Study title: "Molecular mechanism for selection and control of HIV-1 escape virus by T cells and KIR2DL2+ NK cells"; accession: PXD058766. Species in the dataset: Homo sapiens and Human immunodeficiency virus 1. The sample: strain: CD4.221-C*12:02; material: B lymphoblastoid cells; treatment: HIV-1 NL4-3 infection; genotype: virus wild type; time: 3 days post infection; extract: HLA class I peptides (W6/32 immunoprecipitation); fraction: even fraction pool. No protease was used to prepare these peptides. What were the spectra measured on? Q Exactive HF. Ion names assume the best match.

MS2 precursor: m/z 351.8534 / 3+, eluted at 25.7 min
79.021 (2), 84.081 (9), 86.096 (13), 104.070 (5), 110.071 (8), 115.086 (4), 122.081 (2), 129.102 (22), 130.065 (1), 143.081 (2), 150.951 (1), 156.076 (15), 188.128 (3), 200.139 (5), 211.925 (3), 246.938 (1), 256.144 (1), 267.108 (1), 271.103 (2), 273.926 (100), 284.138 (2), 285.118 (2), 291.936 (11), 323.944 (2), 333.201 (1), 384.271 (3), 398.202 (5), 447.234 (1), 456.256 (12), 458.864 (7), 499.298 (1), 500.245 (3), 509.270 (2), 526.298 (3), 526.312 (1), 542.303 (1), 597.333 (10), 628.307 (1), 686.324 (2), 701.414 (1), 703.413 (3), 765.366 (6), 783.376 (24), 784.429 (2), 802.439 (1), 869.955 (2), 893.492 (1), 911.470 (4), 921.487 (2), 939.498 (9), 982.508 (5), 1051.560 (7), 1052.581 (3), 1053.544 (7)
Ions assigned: 156.076 [y1 +H], 271.103 [y2 +D], 500.245 [y4 +TK], 686.324 [y5 +W], 783.376 [y6 +P], 911.470 [y7 +K], 982.508 [y8 +A], 143.081 [b2 +AA], 765.366 [y6-H2O], 447.234 [y7-H2O²⁺], 115.086 [a2], 1053.544 [precursor], 628.307 [internal PWTKD], 84.081 [imm K-NH3], 110.071 [imm H]
First choice: AAKPWTKDH, 0.99
PTMs: none
Molecular formula: C48H72N14O13
Calculated mass: 1052.5403 Da
Mass error: -1.9 ppm
Matched intensity: 27%
Backbone bonds with an ion: 7 of 8
Protein: COP9 signalosome complex subunit 5 (COPS5, Q92905)
Location: 41-49
Measured neutral mass: 1052.538 Da
Order not shown by the fragments: T6-K7